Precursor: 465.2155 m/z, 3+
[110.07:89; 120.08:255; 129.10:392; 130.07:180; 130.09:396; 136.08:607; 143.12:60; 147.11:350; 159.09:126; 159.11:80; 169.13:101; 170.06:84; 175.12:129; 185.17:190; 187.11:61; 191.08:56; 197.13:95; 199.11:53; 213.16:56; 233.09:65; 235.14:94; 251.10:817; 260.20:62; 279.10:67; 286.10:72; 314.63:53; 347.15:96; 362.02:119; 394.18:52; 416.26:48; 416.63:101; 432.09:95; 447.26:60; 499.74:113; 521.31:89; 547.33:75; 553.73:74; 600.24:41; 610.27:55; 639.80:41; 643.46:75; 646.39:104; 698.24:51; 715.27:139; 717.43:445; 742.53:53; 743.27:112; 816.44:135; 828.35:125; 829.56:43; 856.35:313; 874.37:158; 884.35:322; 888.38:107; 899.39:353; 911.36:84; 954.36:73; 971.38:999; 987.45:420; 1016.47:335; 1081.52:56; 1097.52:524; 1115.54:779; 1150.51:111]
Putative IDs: no peptide assigned

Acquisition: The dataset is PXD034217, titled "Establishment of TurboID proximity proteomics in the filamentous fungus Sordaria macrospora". The sample was sourced from Sordaria macrospora. Cleavage enzyme: trypsin. Data were collected on Q Exactive HF. Charge deconvolution was applied to those fragments whose charge was readable.